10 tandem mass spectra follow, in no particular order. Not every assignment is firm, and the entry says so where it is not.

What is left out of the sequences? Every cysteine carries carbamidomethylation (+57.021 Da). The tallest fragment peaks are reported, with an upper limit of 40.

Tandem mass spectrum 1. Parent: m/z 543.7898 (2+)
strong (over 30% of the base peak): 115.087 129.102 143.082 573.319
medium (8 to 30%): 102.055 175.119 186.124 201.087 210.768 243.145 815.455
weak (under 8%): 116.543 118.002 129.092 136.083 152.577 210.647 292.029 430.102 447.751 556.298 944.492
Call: AAEGGKPGIMR
How sure: 90%
Molecular formula: C45H79N15O14S | Mass error: -0.1 ppm | Explained intensity: 62% | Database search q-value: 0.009 | From protein: DUF5666 domain-containing protein (H16_A0496, Q0KEC5)
Fragment annotation:
m/z 175.119: y1
m/z 573.319: y5
m/z 815.455: y8
m/z 944.492: y9
m/z 143.082: b2
m/z 556.298: y5-NH3
m/z 115.087: a2
m/z 186.124: GK internal
m/z 201.087: AE internal
m/z 243.145: GGK internal
m/z 102.055: immonium E

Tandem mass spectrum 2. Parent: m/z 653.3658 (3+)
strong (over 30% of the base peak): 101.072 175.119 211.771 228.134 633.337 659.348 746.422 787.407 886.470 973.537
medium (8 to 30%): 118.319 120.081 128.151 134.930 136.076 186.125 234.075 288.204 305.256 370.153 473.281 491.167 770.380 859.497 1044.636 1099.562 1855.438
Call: RVVYDLINVVQGEANLR
How sure: 99%
Molecular formula: C86H144N26O26 | Mass error: +0.5 ppm | Explained intensity: 74% | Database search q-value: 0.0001 | From protein: Septum site-determining protein MinD (minD, Q0KFI4)
Fragment annotation:
m/z 175.119: y1
m/z 288.204: y2
m/z 473.281: y4
m/z 659.348: y6
m/z 787.407: y7
m/z 886.470: y8
m/z 633.337: b5
m/z 746.422: b6
m/z 859.497: b7
m/z 973.537: b8
m/z 770.380: y7-NH3
m/z 120.081: b2-NH3 2+
m/z 228.134: IN internal
m/z 101.072: immonium Q
m/z 136.076: immonium Y

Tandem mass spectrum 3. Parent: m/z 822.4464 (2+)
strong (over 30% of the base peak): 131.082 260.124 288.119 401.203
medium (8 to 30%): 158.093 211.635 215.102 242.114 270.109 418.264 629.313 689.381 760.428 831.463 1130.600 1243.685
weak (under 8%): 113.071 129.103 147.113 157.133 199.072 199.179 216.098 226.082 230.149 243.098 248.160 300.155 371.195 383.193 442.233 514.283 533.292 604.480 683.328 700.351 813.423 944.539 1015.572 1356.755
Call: SIAEVAELAVQSGEIK
How sure: 45%
Also possible: SIAEVALEAVQSGEIK 30%; none of these 25%
Fragment annotation for the first candidate:
m/z 147.113: y1
m/z 533.292: y5
m/z 760.428: y7
m/z 831.463: y8
m/z 944.539: y9
m/z 1243.685: y12
m/z 401.203: b4
m/z 700.351: b7
m/z 813.423: b8
m/z 129.103: y1-H2O
m/z 383.193: b4-H2O
m/z 300.155: AEV internal
m/z 371.195: AEVA internal

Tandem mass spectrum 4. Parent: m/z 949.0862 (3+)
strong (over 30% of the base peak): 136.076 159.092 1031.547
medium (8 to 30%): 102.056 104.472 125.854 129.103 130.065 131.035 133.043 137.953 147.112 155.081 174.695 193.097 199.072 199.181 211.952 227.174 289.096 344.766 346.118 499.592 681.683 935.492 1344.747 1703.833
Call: ILDCTDWWCQGYSEPGSGSDLASLK
How sure: 60%
Also possible: none of these 40%
Fragment annotation:
m/z 147.112: y1
m/z 1031.547: y11
m/z 227.174: b2
m/z 129.103: y1-H2O
m/z 199.181: a2
m/z 155.081: PG internal
m/z 289.096: CQ internal
m/z 346.118: CQG internal
m/z 102.056: immonium E
m/z 133.043: immonium C(cam)
m/z 136.076: immonium Y
m/z 159.092: immonium W

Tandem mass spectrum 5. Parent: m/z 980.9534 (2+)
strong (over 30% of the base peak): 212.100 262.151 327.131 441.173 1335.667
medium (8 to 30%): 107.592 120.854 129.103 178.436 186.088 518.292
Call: ANPNDNPYENQSVSGQVK
How sure: 60%
Also possible: none of these 40%
Fragment annotation:
m/z 518.292: y5
m/z 1335.667: y12
m/z 186.088: b2
m/z 129.103: y1-H2O
m/z 327.131: PND internal
m/z 441.173: NPND internal

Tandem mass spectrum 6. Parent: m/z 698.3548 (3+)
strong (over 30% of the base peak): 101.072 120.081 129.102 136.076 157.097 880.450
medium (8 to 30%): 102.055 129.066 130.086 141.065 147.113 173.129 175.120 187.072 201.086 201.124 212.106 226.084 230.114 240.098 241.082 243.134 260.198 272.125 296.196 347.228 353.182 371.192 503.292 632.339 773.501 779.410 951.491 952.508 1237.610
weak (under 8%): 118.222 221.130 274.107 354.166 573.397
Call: GVDASIEALGTQATFEQSLR
How sure: 90%
Molecular formula: C89H145N25O33 | Mass error: -0.5 ppm | Explained intensity: 65% | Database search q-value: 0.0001 | From protein: Alcohol dehydrogenase (adh, Q0KDL6)
Fragment annotation:
m/z 175.120: y1
m/z 503.292: y4
m/z 632.339: y5
m/z 779.410: y6
m/z 880.450: y7
m/z 951.491: y8
m/z 1237.610: y11
m/z 157.097: b2
m/z 272.125: b3
m/z 129.102: a2
m/z 173.129: SI-CO internal
m/z 187.072: DA internal
m/z 201.086: EA internal
m/z 201.124: SI internal
m/z 212.106: TQ-H2O internal
m/z 230.114: TQ internal
m/z 243.134: IE internal
m/z 274.107: DAS internal
m/z 371.192: EALG internal
m/z 101.072: immonium Q
m/z 102.055: immonium E
m/z 120.081: immonium F

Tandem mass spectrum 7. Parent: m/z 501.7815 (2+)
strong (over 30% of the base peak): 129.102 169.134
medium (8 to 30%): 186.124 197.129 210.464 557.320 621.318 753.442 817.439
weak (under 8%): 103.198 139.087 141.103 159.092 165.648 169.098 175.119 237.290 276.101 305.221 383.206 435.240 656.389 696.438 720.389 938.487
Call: GKPVWIM[+15.9949]R
How sure: 99%
Molecular formula: C46H75N13O10S | Mass error: +0.4 ppm | Explained intensity: 36% | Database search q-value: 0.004 | From protein: Ubiquinol-cytochrome c reductase iron-sulfur subunit (qcrA, Q0K6A5)
Fragment annotation:
m/z 175.119: y1
m/z 435.240: y3
m/z 621.318: y4
m/z 720.389: y5
m/z 817.439: y6
m/z 186.124: b2
m/z 557.320: y4-CH4SO
m/z 656.389: y5-CH4SO
m/z 753.442: y6-CH4SO
m/z 169.098: b2-NH3
m/z 383.206: PVW internal
m/z 159.092: immonium W

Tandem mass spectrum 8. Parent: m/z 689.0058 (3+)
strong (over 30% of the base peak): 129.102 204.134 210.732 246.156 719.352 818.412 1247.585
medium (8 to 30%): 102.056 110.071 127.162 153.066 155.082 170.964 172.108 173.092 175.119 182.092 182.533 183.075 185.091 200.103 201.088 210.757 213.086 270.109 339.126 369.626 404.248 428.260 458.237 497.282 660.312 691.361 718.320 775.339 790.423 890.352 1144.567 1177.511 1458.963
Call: RSLASM[+15.9949]GVPDGQM[+15.9949]EAVSLGK
How sure: 90%
Molecular formula: C84H145N25O31S2 | Mass error: -1.2 ppm | Explained intensity: 43% | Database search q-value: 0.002 | From protein: Peptidoglycan-associated lipoprotein (opcL, Q0K7W6)
Fragment annotation:
m/z 204.134: y2
m/z 404.248: y4
m/z 1247.585: y12
m/z 428.260: b4
m/z 719.352: b7
m/z 818.412: b8
m/z 458.237: b9 2+
m/z 129.102: y1-H2O
m/z 497.282: b5-H2O
m/z 790.423: a8
m/z 270.109: PDG internal
m/z 102.056: immonium E

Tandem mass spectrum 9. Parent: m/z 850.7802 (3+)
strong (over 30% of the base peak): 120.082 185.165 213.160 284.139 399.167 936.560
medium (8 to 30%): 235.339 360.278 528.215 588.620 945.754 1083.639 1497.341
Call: LVEEADVPWDELAFPTVIHTLR
How sure: 60%
Also possible: none of these 40%
Fragment annotation:
m/z 936.560: y8
m/z 1083.639: y9
m/z 213.160: b2
m/z 185.165: a2
m/z 284.139: PW internal
m/z 399.167: PWD internal
m/z 120.082: immonium F

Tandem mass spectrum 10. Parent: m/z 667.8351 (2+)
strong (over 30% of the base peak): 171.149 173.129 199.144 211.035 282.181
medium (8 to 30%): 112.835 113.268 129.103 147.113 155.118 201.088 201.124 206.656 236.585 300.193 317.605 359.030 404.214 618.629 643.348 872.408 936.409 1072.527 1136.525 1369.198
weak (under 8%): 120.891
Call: VVTVNDGM[+15.9949]VGAEK
How sure: 90%
Molecular formula: C55H95N15O21S | Mass error: +0.7 ppm | Explained intensity: 76% | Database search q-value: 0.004 | From protein: 4Fe-4S dicluster domain-containing protein (fdhB1, Q0K7K9)
Fragment annotation:
m/z 147.113: y1
m/z 404.214: y4
m/z 936.409: y9
m/z 1136.525: y11
m/z 199.144: b2
m/z 300.193: b3
m/z 129.103: y1-H2O
m/z 872.408: y9-CH4SO
m/z 1072.527: y11-CH4SO
m/z 282.181: b3-H2O
m/z 171.149: a2
m/z 173.129: VT-CO internal
m/z 201.088: AE internal
m/z 201.124: VT internal

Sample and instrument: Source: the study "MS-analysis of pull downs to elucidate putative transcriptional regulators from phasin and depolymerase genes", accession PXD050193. The sample analysed here came from Cupriavidus necator H16. Protein digestion was performed with trypsin. The instrument in this experiment was Q Exactive HF. The software merged each recognised isotope cluster into one peak at charge 1.